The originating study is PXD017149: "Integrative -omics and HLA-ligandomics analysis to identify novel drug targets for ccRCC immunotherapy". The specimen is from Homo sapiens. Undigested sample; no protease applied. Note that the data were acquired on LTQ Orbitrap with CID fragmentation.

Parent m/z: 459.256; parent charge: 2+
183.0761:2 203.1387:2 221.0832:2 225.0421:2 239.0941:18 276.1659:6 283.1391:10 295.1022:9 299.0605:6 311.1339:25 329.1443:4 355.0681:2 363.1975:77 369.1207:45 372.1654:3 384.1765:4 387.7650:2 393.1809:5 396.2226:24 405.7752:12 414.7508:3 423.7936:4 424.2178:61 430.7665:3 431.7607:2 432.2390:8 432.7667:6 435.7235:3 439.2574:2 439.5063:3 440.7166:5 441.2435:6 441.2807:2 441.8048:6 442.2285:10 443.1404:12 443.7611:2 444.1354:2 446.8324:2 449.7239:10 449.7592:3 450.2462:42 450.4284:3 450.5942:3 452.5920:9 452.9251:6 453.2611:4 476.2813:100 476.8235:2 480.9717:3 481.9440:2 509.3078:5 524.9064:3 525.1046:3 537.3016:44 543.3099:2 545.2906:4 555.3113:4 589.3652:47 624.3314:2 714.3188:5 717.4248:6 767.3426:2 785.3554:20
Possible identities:
#1 EAGAIISTR - 99%
Modified residues: none
Formula: C38H68N12O14
Calculated mass: 916.4978 Da
Share of listed intensity explained: 58%
Bonds covered: 5 of 8
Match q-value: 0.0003
Order not fixed by the main ion series: E1-A2, G3-A4, T8-R9
Marked peaks: y2 276.1659, y3 363.1975, y4 476.2813, y5 589.3652, y7 717.4248, b4 329.1443, b5 442.2285, b6 555.3113, b2-H2O 183.0761, b4-H2O 311.1339, b5-H2O 424.2178, b6-H2O 537.3016, b7-H2O 624.3314, precursor-H2O++ 450.2462
Further peaks fit a co-eluting peptide: YAHPSGTAL/2 at m/z 458.73, with y2 203.1387, b3 372.1654, y6 545.2906, b7 714.3188, b8 785.3554